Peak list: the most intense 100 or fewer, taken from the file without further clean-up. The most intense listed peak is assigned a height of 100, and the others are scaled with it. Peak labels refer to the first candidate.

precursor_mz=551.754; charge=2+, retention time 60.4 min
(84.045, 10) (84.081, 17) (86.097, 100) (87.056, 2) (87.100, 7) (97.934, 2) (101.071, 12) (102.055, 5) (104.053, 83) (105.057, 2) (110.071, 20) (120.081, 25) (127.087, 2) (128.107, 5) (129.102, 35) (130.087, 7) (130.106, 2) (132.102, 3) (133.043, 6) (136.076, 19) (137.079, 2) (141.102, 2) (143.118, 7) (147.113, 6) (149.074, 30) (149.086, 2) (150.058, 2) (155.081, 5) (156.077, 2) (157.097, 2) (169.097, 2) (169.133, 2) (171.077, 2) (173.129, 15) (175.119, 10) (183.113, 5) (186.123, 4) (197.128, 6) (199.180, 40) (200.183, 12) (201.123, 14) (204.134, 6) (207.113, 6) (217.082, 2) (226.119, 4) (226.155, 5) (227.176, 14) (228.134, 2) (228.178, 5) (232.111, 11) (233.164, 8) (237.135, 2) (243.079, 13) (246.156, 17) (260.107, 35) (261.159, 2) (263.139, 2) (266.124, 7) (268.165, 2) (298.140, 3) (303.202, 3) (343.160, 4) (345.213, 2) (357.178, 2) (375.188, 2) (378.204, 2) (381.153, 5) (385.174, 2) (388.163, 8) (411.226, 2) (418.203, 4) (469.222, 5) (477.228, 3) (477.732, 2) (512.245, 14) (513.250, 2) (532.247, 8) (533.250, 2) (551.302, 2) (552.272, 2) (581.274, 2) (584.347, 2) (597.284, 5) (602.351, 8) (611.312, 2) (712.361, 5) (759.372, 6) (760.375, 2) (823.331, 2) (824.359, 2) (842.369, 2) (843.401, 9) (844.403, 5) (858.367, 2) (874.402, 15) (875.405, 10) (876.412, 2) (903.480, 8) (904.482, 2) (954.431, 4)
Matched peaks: 84.045: Q-NH3 immonium | 86.097: L/I immonium | 87.100: L/I immonium 13C | 101.071: Q immonium | 104.053: M immonium | 105.057: M immonium 13C | 110.071: H immonium | 132.102: y1 | 232.111: a2 | 243.079: b2-NH3 | 260.107: b2 | 357.178: y3-H2O | 375.188: y3 | 381.153: int(HQD) | 469.222: int(MTVH) | 477.228: y8-H2O^2+ | 477.732: y8-H2O^2+ 13C | 512.245: y4 | 513.250: y4 13C | 611.312: y5 | 712.361: y6 | 843.401: y7 | 844.403: y7 13C | 954.431: y8-NH3
Shortlist:
  MQMTVHQDI (0.95)
Molecular formula: C45H75N13O15S2
Calculated monoisotopic mass: 1101.4947 Da
Intensity explained: 42%
Bond coverage: 6 of 8
Protein: Uncharacterized protein (NEMVEDRAFT_v1g246962, A7SRM2)
Location: 73-81
Organism: Nematostella vectensis
Observed mass: 1101.493 Da
Peptide ends: one end was not made by the enzyme
Order not shown by the fragments: M1-Q2, Q7-D8

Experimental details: The sample analysed here came from Nematostella vectensis. Eggs dejellied with cysteine; lysis in 8 M urea/ammonium bicarbonate, DTT/iodoacetamide, trypsin digestion, C18 StageTip desalting; nanoUHPLC 180-min gradient on 50 cm PepMap C18, Q Exactive Plus, data-dependent top-15 HCD. enzyme=trypsin. Fragmentation was carried out by HCD.